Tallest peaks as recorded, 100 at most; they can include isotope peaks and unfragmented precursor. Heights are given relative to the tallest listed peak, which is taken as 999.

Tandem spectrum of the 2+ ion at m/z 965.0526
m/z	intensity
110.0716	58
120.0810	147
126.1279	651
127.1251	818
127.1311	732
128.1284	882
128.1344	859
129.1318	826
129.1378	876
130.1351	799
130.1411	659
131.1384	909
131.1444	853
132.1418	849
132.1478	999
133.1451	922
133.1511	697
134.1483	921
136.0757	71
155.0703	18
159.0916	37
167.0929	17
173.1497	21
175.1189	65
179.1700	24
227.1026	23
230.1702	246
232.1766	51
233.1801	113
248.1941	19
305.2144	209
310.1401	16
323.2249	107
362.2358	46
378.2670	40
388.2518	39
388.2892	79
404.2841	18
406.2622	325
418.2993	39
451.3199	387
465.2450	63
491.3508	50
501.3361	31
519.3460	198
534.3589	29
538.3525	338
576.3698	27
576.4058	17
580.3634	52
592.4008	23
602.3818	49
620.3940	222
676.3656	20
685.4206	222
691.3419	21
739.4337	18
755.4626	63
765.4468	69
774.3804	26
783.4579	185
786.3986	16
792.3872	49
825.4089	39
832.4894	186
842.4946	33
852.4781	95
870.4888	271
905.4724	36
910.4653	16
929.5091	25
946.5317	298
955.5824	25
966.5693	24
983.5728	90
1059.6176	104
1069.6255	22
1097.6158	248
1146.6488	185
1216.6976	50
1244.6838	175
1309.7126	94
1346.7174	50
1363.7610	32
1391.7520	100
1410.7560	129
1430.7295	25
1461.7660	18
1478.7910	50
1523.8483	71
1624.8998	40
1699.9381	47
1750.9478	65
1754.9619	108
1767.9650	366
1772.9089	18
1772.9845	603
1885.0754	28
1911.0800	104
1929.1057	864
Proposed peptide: (tmtpro)-TITYSINFFSK(tmtpro)
Certainty: high
Modified residues: a TMTpro tag on the N-terminus and a TMTpro tag on K11
Formula: C79[13C]14H143N15[15N]4O24
Bonds covered: 10 of 10
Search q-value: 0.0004
Protein match: 4'-phosphopantetheine phosphatase (PANK4, A0A9F2KVL7)
Species: Python bivittatus
Precursor neutral mass: 1928.091 Da
Peak annotations: 451.3199 = y1+, 538.3525 = y2+, 685.4206 = y3+, 832.4894 = y4+, 946.5317 = y5+, 1059.6176 = y6+, 1146.6488 = y7+, 1309.7126 = y8+, 1410.7560 = y9+, 1523.8483 = y10+, 406.2622 = b1+, 519.3460 = b2+, 620.3940 = b3+, 783.4579 = b4+, 870.4888 = b5+, 983.5728 = b6+, 1097.6158 = b7+, 1244.6838 = b8+, 1391.7520 = b9+, 1478.7910 = b10+, 929.5091 = y5-NH3+, 501.3361 = b2-H2O+, 602.3818 = b3-H2O+, 765.4468 = b4-H2O+, 852.4781 = b5-H2O+, 1461.7660 = b10-NH3+, 378.2670 = a1+, 491.3508 = a2+, 592.4008 = a3+, 755.4626 = a4+, 842.4946 = a5+, 955.5824 = a6+, 1069.6255 = a7+, 1216.6976 = a8+, 1363.7610 = a9+, 1929.1057 = precursor+, 120.0810 = imm(F), 136.0757 = imm(Y), 305.2144 = tag ion, 126.1279 = reporter, 127.1251 = reporter, 127.1311 = reporter, 128.1284 = reporter, 128.1344 = reporter, 129.1318 = reporter, 129.1378 = reporter, 130.1351 = reporter, 130.1411 = reporter, 131.1384 = reporter, 131.1444 = reporter, 132.1418 = reporter, 132.1478 = reporter, 133.1451 = reporter, 133.1511 = reporter, 134.1483 = reporter

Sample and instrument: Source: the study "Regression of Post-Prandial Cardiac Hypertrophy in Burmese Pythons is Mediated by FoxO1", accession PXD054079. Species: Python bivittatus. Peptides were generated by digestion with trypsin. Acquisition instrument: Q Exactive HF-X. Fragment m/z values are singly charged equivalents where a charge could be assigned, and as recorded otherwise.